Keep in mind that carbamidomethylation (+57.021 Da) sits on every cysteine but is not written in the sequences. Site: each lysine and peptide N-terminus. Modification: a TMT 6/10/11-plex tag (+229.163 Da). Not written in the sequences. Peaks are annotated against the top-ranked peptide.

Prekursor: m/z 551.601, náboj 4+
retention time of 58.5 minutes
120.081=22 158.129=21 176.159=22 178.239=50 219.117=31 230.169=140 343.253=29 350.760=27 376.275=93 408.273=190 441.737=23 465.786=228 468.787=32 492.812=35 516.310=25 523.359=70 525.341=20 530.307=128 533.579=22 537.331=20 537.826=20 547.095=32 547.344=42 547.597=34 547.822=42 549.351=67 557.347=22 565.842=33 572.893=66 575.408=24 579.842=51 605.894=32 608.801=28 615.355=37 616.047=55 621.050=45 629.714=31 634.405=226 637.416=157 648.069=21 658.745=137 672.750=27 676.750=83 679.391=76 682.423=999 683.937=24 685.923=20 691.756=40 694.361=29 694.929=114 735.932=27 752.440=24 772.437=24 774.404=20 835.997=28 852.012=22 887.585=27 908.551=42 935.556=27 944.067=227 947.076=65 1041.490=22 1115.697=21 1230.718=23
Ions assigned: y1 +K 376.275, y5²⁺ 523.359, y6²⁺ +V 572.893, y7²⁺ +E 637.416, y8²⁺ +D 694.929, y9²⁺ +D 752.440, y10³⁺ +K 621.050, b1 +L 343.253, b2²⁺ +K 350.760, b3²⁺ +D 408.273, b4²⁺ +D 465.786, b5²⁺ +E 530.307, b6²⁺ +V 579.842, b7²⁺ +A 615.355, b8²⁺ +Q 679.391, b9²⁺ +L 735.932, y8-H2O²⁺ 685.923, p-H2O⁴⁺ 547.095, p-NH3⁴⁺ 547.344, tag ion 230.169, p-NH3⁴⁺ iso1 547.597
First choice: LKDDEVAQLKK
ID confidence: 0.99
Other possibilities: nothing close
PTMs: only the fixed ones | Explained intensity: 37% | Cleavages seen: 10 of 10 | Protein: L-lactate dehydrogenase (LDHB, A0ABI7YQD8)

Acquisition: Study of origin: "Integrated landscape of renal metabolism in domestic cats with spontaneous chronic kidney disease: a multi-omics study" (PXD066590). Derived from Felis catus. Enzyme used for proteolysis: trypsin. These spectra were measured on Orbitrap Fusion Lumos.